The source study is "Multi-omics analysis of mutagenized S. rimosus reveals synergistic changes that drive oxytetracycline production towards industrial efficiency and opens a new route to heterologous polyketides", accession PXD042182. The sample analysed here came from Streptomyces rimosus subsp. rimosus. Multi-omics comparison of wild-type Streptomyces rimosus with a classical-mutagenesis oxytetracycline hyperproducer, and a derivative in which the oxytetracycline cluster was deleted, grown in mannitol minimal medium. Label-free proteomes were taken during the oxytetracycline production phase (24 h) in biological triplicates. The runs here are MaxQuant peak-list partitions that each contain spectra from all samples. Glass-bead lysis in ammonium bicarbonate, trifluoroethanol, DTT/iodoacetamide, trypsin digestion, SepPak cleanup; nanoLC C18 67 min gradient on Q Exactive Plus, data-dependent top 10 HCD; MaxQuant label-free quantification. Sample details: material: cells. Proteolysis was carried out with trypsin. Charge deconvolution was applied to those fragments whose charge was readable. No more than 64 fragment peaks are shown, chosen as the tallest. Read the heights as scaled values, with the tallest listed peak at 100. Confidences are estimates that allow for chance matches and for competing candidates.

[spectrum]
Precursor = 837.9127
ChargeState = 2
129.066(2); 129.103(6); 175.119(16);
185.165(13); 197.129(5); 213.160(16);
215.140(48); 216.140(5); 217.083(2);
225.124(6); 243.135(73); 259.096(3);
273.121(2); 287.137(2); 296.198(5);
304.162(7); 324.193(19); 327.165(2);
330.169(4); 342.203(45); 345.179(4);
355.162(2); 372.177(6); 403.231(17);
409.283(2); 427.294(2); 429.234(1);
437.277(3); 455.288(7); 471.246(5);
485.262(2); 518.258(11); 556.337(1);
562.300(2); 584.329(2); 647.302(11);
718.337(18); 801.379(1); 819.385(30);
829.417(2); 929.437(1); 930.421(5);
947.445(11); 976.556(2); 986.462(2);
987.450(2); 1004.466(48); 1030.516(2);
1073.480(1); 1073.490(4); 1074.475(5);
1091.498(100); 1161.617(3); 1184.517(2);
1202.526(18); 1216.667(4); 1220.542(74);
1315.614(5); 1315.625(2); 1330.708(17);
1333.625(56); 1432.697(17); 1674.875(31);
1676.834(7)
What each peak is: 175.119 (y1 +R); 304.162 (y2 +E); 403.231 (y3 +V); 518.258 (y4 +D); 647.302 (y5 +E); 718.337 (y6 +A); 819.385 (y7 +T); 947.445 (y8 +Q); 1004.466 (y9 +G); 1091.498 (y10 +S); 1220.542 (y11 +E); 1333.625 (y12 +L); 1432.697 (y13 +V); 243.135 (b2 +EI); 342.203 (b3 +V); 455.288 (b4 +L); 584.329 (b5 +E); 287.137 (y2-NH3); 801.379 (y7-H2O); 929.437 (y8-H2O); 930.421 (y8-NH3); 986.462 (y9-H2O); 1073.490 (y10-H2O); 1074.475 (y10-NH3); 1202.526 (y11-H2O); 1315.614 (y12-H2O); 225.124 (b2-H2O); 324.193 (b3-H2O); 437.277 (b4-H2O); 215.140 (a2); 427.294 (a4); 556.337 (a5); 185.165 (IV-CO internal); 213.160 (IV internal); 217.083 (ES internal); 273.121 (SGQ internal); 330.169 (LES internal); 429.234 (VLES internal)
Top hit: EIVLESGQTAEDVER
ID confidence: 0.99
Alternative assignments: none found
Elemental formula: C69H115N19O29; Monoisotopic mass: 1673.8108 Da; Precursor error: +0.0 ppm; Matched intensity: 85%; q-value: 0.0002; From protein: ATP-binding protein (SRIMR7_13685, A0ABY3YYS5); Protein's organism: Streptomyces rimosus; Neutral mass: 1673.811 Da; Residues whose order the peaks leave open: E1-I2